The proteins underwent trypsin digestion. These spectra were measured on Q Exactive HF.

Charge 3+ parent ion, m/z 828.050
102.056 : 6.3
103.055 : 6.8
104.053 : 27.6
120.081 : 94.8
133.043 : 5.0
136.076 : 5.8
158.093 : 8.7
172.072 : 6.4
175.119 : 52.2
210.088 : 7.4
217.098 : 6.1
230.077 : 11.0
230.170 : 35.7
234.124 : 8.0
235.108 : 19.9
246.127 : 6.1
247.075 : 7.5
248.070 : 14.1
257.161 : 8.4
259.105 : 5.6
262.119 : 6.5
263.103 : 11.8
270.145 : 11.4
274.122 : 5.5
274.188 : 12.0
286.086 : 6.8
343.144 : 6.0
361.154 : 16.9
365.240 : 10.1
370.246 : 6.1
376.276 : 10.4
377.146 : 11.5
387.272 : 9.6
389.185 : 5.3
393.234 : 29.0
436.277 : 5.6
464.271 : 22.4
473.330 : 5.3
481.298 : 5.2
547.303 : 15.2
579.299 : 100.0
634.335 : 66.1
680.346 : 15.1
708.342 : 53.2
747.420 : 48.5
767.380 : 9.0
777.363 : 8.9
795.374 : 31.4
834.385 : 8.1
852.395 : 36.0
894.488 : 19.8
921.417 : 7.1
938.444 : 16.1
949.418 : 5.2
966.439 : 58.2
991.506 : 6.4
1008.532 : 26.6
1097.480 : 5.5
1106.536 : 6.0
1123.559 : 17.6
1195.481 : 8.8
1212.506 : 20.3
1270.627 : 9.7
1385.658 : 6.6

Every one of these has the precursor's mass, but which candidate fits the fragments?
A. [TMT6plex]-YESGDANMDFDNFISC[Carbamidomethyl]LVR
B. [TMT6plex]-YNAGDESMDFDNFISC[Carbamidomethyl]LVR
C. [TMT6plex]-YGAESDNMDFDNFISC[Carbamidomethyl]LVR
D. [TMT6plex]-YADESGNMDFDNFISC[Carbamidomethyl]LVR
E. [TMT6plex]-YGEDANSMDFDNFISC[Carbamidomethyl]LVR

Candidate D: [TMT6plex]-YADESGNMDFDNFISC[Carbamidomethyl]LVR.

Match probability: 99%
Peak identities:
ion	m/z
imm E	102.056
imm M	104.053
imm F	120.081
imm C(cam)	133.043
imm Y	136.076
y(1)-NH3	158.093
GN internal	172.072
y(1)	175.119
DN internal	230.077
intact tag	230.170
NF-CO internal	234.124
DF-CO internal	235.108
C[Carbamidomethyl]L-CO internal	246.127
MD internal	247.075
SC[Carbamidomethyl] internal	248.070
y(2)-NH3	257.161
SGN internal	259.105
NF internal	262.119
DF internal	263.103
C[Carbamidomethyl]L internal	274.122
y(2)	274.188
ISC[Carbamidomethyl]-H2O internal	343.144
ISC[Carbamidomethyl] internal	361.154
a(1)	365.240
y(3)-NH3	370.246
FDN internal	377.146
y(3)	387.272
b(1)	393.234
a(2)	436.277
b(2)	464.271
y(4)	547.303
b(3)	579.299
y(5)	634.335
a(4)	680.346
b(4)	708.342
y(6)	747.420
a(5)	767.380
b(5)-H2O	777.363
b(5)	795.374
b(6)-H2O	834.385
b(6)	852.395
y(7)	894.488
a(7)	938.444
b(7)-NH3	949.418
b(7)	966.439
y(8)-NH3	991.506
y(8)	1008.532
b(8)	1097.480
y(9)-NH3	1106.536
y(9)	1123.559
b(9)-NH3	1195.481
b(9)	1212.506
y(10)	1270.627
y(11)	1385.658